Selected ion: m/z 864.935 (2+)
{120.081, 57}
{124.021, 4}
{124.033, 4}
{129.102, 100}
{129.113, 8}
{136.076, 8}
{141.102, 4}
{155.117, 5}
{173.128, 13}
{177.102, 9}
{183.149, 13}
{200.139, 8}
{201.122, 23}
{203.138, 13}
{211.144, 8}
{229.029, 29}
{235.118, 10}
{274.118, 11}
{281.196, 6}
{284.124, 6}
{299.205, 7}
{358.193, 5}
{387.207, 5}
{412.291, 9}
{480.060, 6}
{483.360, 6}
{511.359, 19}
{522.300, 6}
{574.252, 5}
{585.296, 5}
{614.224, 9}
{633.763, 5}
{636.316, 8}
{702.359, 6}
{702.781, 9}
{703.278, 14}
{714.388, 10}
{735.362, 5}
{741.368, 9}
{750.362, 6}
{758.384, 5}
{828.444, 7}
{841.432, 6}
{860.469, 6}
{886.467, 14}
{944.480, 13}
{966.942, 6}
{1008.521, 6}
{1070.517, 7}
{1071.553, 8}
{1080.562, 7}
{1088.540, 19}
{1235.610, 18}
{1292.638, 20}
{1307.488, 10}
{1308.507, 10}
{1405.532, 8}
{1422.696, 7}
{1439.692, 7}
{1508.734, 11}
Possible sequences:
* KAVLVTGC(cam)DSGFGFSLA (99%)
Mods: carbamidomethylation on C8
Calculated monoisotopic mass: 1727.8553 Da
Explained intensity: 31%
Cleavages seen: 10 of 16
Protein match: D-beta-hydroxybutyrate dehydrogenase, mitochondrial (BDH1, Q02338)
Measured neutral mass: 1727.855 Da
Order taken from the database: K1-A2, T6-D9, S10-G11, L16-A17
Ion assignments:
- Imm-F, 120.081
- b13, 1292.638
- b5, 511.359
- b11, 1088.540
- b12, 1235.610
- b9, 944.480
- y2, 203.138
- b15-H2O, 1508.734
- b4, 412.291
- b2, 200.139
- b14, 1439.692
- b11-H2O, 1070.517
- b3, 299.205
- b3-H2O, 281.196

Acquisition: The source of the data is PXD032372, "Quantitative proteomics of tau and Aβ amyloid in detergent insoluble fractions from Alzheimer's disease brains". Biological source: Homo sapiens. The sample: material: frontal cortex; clinical group: Alzheimer's disease. The peptides come from proteins digested with Lys-N. The instrument in this experiment was Orbitrap Eclipse; ions were fragmented by HCD.